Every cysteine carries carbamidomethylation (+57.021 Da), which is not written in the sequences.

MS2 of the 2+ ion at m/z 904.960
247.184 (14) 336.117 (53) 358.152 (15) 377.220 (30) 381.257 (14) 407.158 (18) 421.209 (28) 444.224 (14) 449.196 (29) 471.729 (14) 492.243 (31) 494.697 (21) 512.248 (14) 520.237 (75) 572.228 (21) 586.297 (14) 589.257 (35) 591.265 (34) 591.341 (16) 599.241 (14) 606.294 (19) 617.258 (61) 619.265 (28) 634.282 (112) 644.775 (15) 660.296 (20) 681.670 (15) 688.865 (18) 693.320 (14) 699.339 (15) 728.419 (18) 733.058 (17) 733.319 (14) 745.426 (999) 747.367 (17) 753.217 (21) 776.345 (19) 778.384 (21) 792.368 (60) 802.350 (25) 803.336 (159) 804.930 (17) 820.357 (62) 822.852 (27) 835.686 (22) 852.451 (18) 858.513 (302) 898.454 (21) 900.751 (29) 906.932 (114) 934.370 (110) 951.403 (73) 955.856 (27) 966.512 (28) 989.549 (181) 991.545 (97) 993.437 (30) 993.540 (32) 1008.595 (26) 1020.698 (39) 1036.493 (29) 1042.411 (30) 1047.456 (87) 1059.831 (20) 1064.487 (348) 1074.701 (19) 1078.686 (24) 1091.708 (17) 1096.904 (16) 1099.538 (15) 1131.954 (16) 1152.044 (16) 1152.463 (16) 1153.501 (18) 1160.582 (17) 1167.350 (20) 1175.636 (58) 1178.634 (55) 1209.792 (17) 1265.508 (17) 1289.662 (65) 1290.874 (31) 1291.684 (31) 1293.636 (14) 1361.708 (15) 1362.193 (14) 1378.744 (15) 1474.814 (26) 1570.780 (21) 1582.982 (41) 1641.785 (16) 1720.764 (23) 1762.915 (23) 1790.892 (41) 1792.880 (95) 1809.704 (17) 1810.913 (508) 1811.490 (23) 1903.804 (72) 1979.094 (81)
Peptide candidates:
* YGDLANWMIPGK[hydroxyisobutyryl]MVK 0.85
Mods: hydroxyisobutyrylation on K12 | Molecular formula: C83H129N19O22S2 | Matched intensity: 54% | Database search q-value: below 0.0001 | Protein: Succinyl-CoA:3-ketoacid coenzyme A transferase 1, mitochondrial (Oxct1, Q9D0K2) | Organism: Mus musculus | Neutral mass: 1807.905 Da
Interpreted peaks: {"336.117": "b3+", "377.220": "y3+", "421.209": "a4+", "449.196": "b4+", "492.243": "a5+", "520.237": "b5+", "617.258": "b6-NH3+", "634.282": "b6+", "745.426": "y6+", "792.368": "a7+", "802.350": "b7-H2O+", "803.336": "b7-NH3+", "820.357": "b7+", "858.513": "y7+", "934.370": "b8-NH3+", "951.403": "b8+", "989.549": "y8+", "1036.493": "a9+", "1047.456": "b9-NH3+", "1064.487": "b9+", "1175.636": "y9+", "1289.662": "y10+"}

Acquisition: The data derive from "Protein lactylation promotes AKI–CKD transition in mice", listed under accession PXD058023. The sample comes from Mus musculus. Cleavage enzyme: trypsin. For these measurements the instrument was timsTOF Pro. Peaks come from MaxQuant's processed lists, in which most multiply charged fragments are given as 1+.